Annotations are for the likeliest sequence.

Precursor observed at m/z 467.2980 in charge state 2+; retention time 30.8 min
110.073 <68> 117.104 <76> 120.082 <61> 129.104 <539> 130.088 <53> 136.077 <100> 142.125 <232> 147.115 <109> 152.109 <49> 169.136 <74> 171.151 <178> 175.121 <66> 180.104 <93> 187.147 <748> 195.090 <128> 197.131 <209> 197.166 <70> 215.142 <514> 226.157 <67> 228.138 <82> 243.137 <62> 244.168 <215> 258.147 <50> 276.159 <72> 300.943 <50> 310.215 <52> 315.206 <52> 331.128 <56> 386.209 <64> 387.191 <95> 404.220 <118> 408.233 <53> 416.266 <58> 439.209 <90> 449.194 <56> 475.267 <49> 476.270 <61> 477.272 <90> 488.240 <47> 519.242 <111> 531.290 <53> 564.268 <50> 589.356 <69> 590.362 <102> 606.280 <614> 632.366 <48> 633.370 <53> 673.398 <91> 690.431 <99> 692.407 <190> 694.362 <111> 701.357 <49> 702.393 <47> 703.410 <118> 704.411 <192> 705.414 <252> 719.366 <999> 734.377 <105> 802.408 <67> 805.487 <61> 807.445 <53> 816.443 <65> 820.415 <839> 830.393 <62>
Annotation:
mz,ion
147.12,y1
244.17,y2
315.21,y3
692.41,y6
805.49,y7
690.43,b6
129.10,y1-18
130.09,y1-17
226.16,y2-18
673.40,b6-17
136.08,imm(Y)
Putative IDs: {"KITYIAPK": 0.90}
PTMs: none
Elemental formula: C45H76N10O11
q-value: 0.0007
Source protein: Ethanolamine ammonia-lyase reactivating factor EutA (eutA, A0AAW9JQH7)
Taxon: Carnobacterium maltaromaticum
Order not shown by the fragments: T3-I5

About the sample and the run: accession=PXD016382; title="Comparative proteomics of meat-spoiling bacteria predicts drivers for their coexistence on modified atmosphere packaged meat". Sample conditions: material: bacterial cells; medium: meat simulation medium; time: exponential growth phase. Proteolytic enzyme: trypsin. Instrument: Q Exactive HF-X; fragmentation: HCD.